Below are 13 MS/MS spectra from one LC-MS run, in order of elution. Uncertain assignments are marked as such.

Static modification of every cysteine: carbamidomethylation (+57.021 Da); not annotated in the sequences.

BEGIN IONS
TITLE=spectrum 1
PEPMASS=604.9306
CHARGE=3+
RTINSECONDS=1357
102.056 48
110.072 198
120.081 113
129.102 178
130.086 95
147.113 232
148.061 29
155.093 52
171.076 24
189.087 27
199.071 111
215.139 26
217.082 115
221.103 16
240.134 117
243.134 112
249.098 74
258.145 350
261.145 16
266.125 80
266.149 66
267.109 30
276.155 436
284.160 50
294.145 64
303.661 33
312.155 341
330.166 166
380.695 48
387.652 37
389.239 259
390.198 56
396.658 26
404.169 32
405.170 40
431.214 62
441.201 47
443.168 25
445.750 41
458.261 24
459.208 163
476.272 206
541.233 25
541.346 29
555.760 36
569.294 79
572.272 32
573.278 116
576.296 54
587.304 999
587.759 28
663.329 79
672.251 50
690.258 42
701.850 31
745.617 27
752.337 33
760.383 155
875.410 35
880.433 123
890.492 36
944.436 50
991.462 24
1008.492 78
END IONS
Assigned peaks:
y1+ 147.113
y2+ 276.155
y3+ 390.198
y5+ 576.296
y6+ 663.329
y7+ 760.383
y7++ 380.695
y8+ 875.410
b2+ 267.109
b3+ 404.169
b6+ 690.258
y1-H2O+ 129.102
y1-NH3+ 130.086
y2-H2O+ 258.145
b2-H2O+ 249.098
b6-H2O+ 672.251
a1+ 102.056
immonium H 110.072
immonium F 120.081
Top hit: EHHN[Deamidated]GNFTDPSSVNEK
P(correct): 70%
Close rivals: EHHNGN[Deamidated]FTDPSSVNEK (confidence 25%)
Organism: Homo sapiens

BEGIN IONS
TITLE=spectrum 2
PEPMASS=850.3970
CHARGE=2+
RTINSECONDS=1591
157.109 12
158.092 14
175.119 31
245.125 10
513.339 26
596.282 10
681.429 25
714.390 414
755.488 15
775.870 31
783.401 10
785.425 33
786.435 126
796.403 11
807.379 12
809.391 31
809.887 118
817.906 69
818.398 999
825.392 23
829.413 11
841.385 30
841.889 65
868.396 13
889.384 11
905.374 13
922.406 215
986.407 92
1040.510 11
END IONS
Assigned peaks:
y1+ 175.119
y8+ 714.390
y9+ 829.413
b4+ 596.282
b7+ 986.407
y1-H2O+ 157.109
y1-NH3+ 158.092
y2-NH3+ 245.125
y11-CH4SO+ 1040.510
b6-CH4SO+ 807.379
b7-CH4SO+ 922.406
prec-CH4SO++ 818.398
prec-H2O++ 841.385
prec-NH3++ 841.889
Top hit: RFYEQM[Oxidation]N[Deamidated]GPVAGASR
P(correct): 90%
Chemical formula: C72H110N22O24S | Calculated monoisotopic mass: 1698.7784 Da | Organism: Homo sapiens | Stretches of unproven order: R1-E4, Q5-M6, G8-S14

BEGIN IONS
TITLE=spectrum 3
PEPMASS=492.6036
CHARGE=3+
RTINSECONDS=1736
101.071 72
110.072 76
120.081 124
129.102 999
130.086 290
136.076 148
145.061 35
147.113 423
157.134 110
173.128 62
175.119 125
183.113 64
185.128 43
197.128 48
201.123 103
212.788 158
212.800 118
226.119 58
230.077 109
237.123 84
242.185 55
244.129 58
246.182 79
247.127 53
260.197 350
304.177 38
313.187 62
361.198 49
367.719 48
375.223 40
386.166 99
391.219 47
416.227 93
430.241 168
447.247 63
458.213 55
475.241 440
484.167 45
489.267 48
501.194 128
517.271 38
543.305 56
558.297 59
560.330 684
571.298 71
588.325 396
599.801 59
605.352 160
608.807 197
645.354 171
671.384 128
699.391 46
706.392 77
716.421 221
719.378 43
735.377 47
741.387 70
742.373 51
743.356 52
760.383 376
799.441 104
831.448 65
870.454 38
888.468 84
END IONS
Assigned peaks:
y1+ 147.113
y2+ 260.197
y3+ 375.223
y4+ 489.267
y6+ 645.354
y7+ 760.383
b2+ 304.177
b3+ 361.198
b4+ 475.241
b5+ 588.325
b6+ 716.421
b7+ 831.448
b7++ 416.227
b8+ 888.468
b11++ 608.807
y1-H2O+ 129.102
y1-NH3+ 130.086
y2-H2O+ 242.185
y7-H2O+ 742.373
y7-NH3+ 743.356
b4-NH3+ 458.213
b5-NH3+ 571.298
b6-NH3+ 699.391
b8-H2O+ 870.454
b11-H2O++ 599.801
a4+ 447.247
a5+ 560.330
internal ND 230.077
internal KN[Deamidated] 244.129
internal N[Deamidated]GVN 386.166
immonium F 120.081
Top hit: RFGNLKN[Deamidated]GVNDIK
P(correct): 99%
Chemical formula: C64H106N20O20 | Calculated monoisotopic mass: 1474.7892 Da | Stretches of unproven order: R1-F2

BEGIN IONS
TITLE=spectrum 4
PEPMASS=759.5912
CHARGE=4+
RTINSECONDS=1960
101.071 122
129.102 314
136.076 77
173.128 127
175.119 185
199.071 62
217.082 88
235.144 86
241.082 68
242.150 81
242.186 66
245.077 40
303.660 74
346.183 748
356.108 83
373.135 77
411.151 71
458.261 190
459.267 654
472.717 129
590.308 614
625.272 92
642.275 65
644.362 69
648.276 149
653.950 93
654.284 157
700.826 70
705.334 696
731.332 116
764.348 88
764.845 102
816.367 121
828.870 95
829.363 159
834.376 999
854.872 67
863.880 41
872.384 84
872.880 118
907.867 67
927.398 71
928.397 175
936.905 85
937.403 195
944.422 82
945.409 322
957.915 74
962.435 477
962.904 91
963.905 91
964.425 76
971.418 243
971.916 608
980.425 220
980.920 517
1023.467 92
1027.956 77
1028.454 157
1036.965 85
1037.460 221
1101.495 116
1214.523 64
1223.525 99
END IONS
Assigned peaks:
y1+ 175.119
y3+ 346.183
y4+ 459.267
y5+ 590.308
y6+ 705.334
y7+ 834.376
y8+ 962.435
b2+ 242.186
b4+ 458.261
b13++ 764.845
b14++ 829.363
b15++ 872.880
b16++ 937.403
b16+++ 625.272
b17++ 980.920
b17+++ 654.284
b18++ 1037.460
b19++ 1101.495
b21++ 1223.525
y7-H2O+ 816.367
y8-H2O+ 944.422
y8-NH3+ 945.409
y8-H2O++ 472.717
b15-H2O++ 863.880
b16-H2O++ 928.397
b17-H2O++ 971.916
b18-H2O++ 1028.454
b21-H2O++ 1214.523
internal TD-H2O 199.071
internal TD 217.082
internal LQ 242.150
internal DE 245.077
internal QED 373.135
immonium Q 101.071
Top hit: KLTDTSKDEEN[Deamidated]HEESESLQEDMLGNR
P(correct): 85%
Chemical formula: C121H195N35O54S | Calculated monoisotopic mass: 3034.3309 Da | Organism: Homo sapiens | Stretches of unproven order: K1-L2, T3-D4, T5-E13, G24-N25

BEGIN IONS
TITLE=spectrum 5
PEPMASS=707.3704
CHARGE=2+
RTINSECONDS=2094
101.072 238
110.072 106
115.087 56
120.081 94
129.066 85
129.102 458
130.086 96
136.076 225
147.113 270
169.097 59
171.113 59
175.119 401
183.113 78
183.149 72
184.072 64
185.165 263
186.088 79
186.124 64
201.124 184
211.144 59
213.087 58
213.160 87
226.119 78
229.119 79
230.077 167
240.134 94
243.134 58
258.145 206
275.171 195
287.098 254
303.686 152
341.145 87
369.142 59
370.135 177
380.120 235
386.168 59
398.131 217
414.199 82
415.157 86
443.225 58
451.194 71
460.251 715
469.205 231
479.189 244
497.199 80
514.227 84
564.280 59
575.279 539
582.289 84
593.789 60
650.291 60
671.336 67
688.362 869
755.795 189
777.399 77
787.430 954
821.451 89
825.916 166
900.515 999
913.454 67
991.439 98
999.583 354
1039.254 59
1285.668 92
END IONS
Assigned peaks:
y1+ 147.113
y2+ 275.171
y4+ 460.251
y5+ 575.279
y6+ 688.362
y7+ 787.430
y8+ 900.515
y9+ 999.583
y12+ 1285.668
b2+ 129.066
b3+ 186.088
b5+ 415.157
b6+ 514.227
y1-H2O+ 129.102
y1-NH3+ 130.086
y2-NH3+ 258.145
y4-NH3+ 443.225
y6-NH3+ 671.336
b5-NH3+ 398.131
b6-NH3+ 497.199
b9-H2O+ 821.451
a2+ 101.072
internal VL-CO 185.165
internal ID-CO 201.124
internal VL 213.160
internal ID 229.119
internal N[Deamidated]N 230.077
internal GN[Deamidated]N 287.098
internal GN[Deamidated]NV 386.168
internal IDGQ 414.199
Top hit: GAGN[Deamidated]NVLVIDGQQK
P(correct): 75%
Close rivals: GAGNN[Deamidated]VLVIDGQQK (confidence 20%)
Organism: Homo sapiens

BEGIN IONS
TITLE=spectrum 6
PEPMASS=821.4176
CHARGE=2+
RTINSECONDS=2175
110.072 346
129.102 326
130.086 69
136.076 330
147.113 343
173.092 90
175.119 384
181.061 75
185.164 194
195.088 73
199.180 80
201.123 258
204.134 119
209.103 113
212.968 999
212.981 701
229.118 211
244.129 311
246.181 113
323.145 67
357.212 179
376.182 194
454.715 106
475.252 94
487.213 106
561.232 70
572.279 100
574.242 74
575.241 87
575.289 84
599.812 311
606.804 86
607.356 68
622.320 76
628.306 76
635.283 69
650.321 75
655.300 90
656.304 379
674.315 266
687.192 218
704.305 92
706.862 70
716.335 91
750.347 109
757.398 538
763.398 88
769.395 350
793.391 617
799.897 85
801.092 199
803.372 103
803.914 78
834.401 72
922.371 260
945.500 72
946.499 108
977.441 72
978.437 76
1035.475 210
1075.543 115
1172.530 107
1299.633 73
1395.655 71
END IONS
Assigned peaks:
y1+ 147.113
y2+ 204.134
y4+ 376.182
y5+ 475.252
y6+ 622.320
y8+ 834.401
y11+ 1035.475
y12+ 1172.530
b2+ 173.092
b3+ 244.129
b4+ 357.212
b6+ 607.356
y1-H2O+ 129.102
y1-NH3+ 130.086
b12-H2O++ 575.289
immonium H 110.072
Top hit: TAAILHGGSPDFVGN[Deamidated]GK
P(correct): 95%
Chemical formula: C72H112N20O24 | Calculated monoisotopic mass: 1640.8158 Da | Organism: Homo sapiens | Stretches of unproven order: T1-A2, G7-S9, P10-D11, G14-N15

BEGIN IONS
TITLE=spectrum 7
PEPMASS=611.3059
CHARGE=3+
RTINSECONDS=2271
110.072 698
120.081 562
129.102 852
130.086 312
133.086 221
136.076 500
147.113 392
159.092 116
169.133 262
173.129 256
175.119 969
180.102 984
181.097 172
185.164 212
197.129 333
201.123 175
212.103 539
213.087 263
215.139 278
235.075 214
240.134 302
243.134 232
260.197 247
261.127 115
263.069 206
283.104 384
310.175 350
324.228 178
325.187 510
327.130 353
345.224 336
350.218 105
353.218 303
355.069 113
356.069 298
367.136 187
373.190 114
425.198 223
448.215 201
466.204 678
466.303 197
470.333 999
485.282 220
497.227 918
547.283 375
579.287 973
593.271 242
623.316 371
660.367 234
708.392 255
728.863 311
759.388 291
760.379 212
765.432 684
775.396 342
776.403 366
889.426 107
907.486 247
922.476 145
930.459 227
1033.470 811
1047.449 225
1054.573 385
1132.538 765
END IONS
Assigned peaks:
y1+ 147.113
y2+ 310.175
y6+ 708.392
y8+ 907.486
b3+ 367.136
b4+ 466.204
b5+ 579.287
y1-H2O+ 129.102
y1-NH3+ 130.086
immonium H 110.072
immonium Y 136.076
Top hit: HNDVIPTM[Oxidation]AQGVIEYK selected as M+1
P(correct): 90%
Chemical formula: C80H127N21O26S | Calculated monoisotopic mass: 1829.8982 Da | Organism: Homo sapiens | Stretches of unproven order: H1-D3, P6-M8, A9-Q10, G11-E14

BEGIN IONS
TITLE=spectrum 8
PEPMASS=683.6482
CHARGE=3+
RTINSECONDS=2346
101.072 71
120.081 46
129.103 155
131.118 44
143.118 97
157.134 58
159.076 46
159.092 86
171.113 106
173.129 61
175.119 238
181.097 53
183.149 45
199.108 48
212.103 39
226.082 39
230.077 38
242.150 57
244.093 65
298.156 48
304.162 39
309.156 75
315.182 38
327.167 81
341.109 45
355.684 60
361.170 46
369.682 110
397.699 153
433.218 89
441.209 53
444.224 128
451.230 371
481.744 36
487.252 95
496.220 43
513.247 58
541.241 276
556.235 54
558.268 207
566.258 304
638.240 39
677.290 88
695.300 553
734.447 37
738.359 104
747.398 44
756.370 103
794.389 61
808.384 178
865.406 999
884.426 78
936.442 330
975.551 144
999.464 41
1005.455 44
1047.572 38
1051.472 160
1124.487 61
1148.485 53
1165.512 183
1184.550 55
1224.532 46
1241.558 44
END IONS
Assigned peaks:
y1+ 175.119
y2+ 304.162
y3+ 451.230
y4+ 566.258
y5+ 695.300
y6+ 808.384
y7+ 865.406
y8+ 936.442
y9+ 1051.472
y10+ 1165.512
b2+ 315.182
b3+ 444.224
b4+ 558.268
b6+ 756.370
b7+ 884.426
b11+ 1241.558
y3-H2O+ 433.218
y5-H2O+ 677.290
y10-NH3+ 1148.485
b2-NH3+ 298.156
b4-NH3+ 541.241
b6-H2O+ 738.359
b6-H2O++ 369.682
b11-NH3+ 1224.532
internal GL-CO 143.118
internal GL 171.113
internal PT-H2O 181.097
internal PT 199.108
internal NP 212.103
internal EN-H2O 226.082
internal NN[Deamidated] 230.077
internal AGL 242.150
internal EN 244.093
internal PTQ-H2O 309.156
internal PTQ 327.167
internal NPTQ 441.209
internal PTQNN[Deamidated] 556.235
immonium Q 101.072
immonium F 120.081
immonium W 159.092
Top hit: KWENPTQNN[Deamidated]AGLEDFER
P(correct): 80%
Close rivals: KWENPTQN[Deamidated]NAGLEDFER (confidence 20%)
Organism: Homo sapiens

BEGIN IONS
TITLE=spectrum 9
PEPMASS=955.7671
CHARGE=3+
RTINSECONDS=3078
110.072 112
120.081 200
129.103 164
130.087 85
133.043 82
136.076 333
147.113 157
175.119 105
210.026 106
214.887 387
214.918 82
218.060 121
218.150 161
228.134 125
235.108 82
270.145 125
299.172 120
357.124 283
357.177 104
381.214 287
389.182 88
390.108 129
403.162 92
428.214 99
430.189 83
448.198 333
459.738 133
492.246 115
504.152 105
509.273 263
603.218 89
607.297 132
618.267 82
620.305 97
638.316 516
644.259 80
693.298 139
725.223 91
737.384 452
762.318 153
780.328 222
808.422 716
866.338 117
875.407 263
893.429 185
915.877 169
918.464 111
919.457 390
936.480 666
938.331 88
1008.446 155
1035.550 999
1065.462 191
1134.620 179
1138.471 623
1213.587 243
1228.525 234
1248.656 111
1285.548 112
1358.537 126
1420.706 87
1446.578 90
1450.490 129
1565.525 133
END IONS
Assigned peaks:
y1+ 147.113
y2+ 218.150
y3+ 381.214
y4+ 509.273
y5+ 638.316
y6+ 737.384
y7+ 808.422
y8+ 936.480
y9+ 1035.550
y10+ 1134.620
y11+ 1248.656
y13+ 1420.706
b3+ 448.198
b6+ 693.298
b7+ 780.328
b9+ 1008.446
b10+ 1065.462
b11+ 1228.525
b12+ 1285.548
b16++ 866.338
b17++ 915.877
y1-H2O+ 129.103
y1-NH3+ 130.087
y4-NH3+ 492.246
y5-H2O+ 620.305
y8-H2O+ 918.464
y8-NH3+ 919.457
y8-H2O++ 459.738
b3-H2O+ 430.189
b5-H2O+ 618.267
b7-H2O+ 762.318
b8-H2O+ 875.407
internal GC 218.060
internal VQ 228.134
internal YA 235.108
internal VQA 299.172
internal VEQ 357.177
internal GCGD 390.108
internal DNVV 428.214
immonium H 110.072
immonium F 120.081
immonium C(cam) 133.043
immonium Y 136.076
Top hit: FYHSTGSLN[Deamidated]GYGCGDNVVQAVEQYAK
P(correct): 99%
Chemical formula: C125H181N33O43S | Calculated monoisotopic mass: 2864.2712 Da | Organism: Homo sapiens | Stretches of unproven order: F1-H3, S4-G6, L8-N9, G14-D15

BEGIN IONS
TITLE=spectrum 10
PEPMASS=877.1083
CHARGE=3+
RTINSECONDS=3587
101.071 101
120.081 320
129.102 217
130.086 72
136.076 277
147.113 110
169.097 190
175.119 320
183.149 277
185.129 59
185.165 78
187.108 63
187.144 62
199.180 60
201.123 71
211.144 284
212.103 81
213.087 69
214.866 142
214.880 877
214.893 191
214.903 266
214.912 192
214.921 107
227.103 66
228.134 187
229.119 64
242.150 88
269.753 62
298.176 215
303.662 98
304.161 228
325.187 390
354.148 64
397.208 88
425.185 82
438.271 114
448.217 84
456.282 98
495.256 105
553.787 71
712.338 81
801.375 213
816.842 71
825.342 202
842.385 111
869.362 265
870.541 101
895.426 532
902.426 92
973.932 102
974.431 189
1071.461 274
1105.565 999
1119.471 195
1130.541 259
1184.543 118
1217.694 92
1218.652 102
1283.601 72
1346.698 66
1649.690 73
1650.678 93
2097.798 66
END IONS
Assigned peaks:
y1+ 175.119
y2+ 304.161
y7+ 895.426
y7++ 448.217
y9+ 1105.565
y10+ 1218.652
y11+ 1346.698
b2+ 228.134
b10+ 1071.461
b11+ 1184.543
b12+ 1283.601
internal VQLP 438.271
immonium Q 101.071
Top hit: LNNDDN[Deamidated]VDGLLVQLPLPEHIDER
P(correct): 35%
Close rivals: LNN[Deamidated]DDNVDGLLVQLPLPEHIDER (confidence 30%); LN[Deamidated]NDDNVDGLLVQLPLPEHIDER (confidence 20%)
Organism: Homo sapiens

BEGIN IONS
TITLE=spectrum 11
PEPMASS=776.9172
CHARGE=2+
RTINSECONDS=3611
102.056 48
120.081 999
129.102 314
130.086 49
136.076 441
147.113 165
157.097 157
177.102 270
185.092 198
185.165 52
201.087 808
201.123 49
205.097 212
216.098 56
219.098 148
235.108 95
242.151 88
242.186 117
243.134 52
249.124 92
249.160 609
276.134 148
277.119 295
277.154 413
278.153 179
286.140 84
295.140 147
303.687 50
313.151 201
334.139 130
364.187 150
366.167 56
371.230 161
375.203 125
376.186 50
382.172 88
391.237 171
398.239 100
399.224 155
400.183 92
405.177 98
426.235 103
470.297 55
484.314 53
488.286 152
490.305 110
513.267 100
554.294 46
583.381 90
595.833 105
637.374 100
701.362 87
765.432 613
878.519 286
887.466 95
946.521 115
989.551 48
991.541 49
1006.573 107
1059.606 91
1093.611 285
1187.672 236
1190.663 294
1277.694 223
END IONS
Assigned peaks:
y2+ 219.098
y3+ 366.167
b2+ 242.186
b3+ 371.230
b4+ 484.314
b5+ 583.381
b8+ 946.521
b9+ 1059.606
b11+ 1187.672
y2-H2O+ 201.087
y4-H2O+ 405.177
internal LAG 242.151
internal AGF 276.134
internal GFE 334.139
internal N[Deamidated]FL 376.186
internal KEIV 470.297
immonium E 102.056
immonium F 120.081
Top hit: LKEIVTN[Deamidated]FLAGFEA
P(correct): 95%
Chemical formula: C73H113N15O22 | Calculated monoisotopic mass: 1551.8185 Da | Organism: Homo sapiens | Stretches of unproven order: L1-K2, T6-F8, A10-G11, E13-A14

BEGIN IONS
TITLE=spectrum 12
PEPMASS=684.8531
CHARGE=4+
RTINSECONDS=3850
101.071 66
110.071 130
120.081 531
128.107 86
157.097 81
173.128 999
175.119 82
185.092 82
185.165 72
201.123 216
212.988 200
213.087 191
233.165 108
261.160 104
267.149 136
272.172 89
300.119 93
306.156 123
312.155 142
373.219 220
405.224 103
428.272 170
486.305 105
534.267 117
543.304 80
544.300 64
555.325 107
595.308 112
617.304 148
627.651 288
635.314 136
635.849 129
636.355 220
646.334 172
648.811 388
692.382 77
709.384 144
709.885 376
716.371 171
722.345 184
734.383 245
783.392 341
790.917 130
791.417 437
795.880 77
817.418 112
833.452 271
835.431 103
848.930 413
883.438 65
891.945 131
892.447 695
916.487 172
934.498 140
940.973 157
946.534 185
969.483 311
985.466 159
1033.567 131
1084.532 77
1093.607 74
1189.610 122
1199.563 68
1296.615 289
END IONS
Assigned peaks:
y1+ 175.119
y3+ 373.219
y4+ 486.305
y5+ 646.334
y6+ 783.392
y7+ 985.466
y8+ 1084.532
y9+ 1199.563
y10+ 1296.615
y10++ 648.811
y11++ 722.345
y12++ 795.880
b2+ 201.123
b7+ 734.383
b8+ 835.431
b9+ 934.498
b10+ 1033.567
b7-H2O+ 716.371
b8-H2O+ 817.418
b9-H2O+ 916.487
a2+ 173.128
internal PD-CO 185.092
internal PD 213.087
internal LF-CO 233.165
internal LF 261.160
internal PAH 306.156
internal PDV 312.155
internal VPAH 405.224
internal PAHVE 534.267
internal PAHVET 635.314
immonium H 110.071
immonium F 120.081
Top hit: TVPAHVETVVLFFPDVW[Oxidation]HCLPTR
P(correct): 70%

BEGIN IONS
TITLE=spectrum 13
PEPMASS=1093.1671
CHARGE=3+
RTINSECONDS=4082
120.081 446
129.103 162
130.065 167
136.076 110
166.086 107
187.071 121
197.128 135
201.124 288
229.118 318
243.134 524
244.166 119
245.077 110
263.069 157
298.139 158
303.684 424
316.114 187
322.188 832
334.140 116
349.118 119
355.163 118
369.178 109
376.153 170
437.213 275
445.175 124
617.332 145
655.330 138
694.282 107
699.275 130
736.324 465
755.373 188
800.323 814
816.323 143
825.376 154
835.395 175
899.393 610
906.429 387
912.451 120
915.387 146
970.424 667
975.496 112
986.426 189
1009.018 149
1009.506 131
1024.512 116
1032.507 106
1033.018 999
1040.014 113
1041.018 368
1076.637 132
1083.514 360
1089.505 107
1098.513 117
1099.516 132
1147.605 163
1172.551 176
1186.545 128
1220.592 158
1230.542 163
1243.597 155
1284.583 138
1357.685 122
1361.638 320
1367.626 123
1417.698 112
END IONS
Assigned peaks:
y2+ 322.188
y3+ 437.213
y6+ 816.323
y7+ 915.387
y8+ 986.426
y9+ 1099.516
y10+ 1186.545
b5+ 617.332
b9+ 1089.505
immonium F 120.081
Top hit: KM[Oxidation]DLIDLEDETIDAEVMNSLAVTM[Dioxidation]DDFR
P(correct): 35%

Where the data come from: The sample: material: SDS-PAGE gel band of immunoprecipitate; treatment: immunoprecipitation with monoclonal antibody; extract: antibody pull-down, in-gel digest. The protease here was trypsin. Ion dissociation was performed by HCD.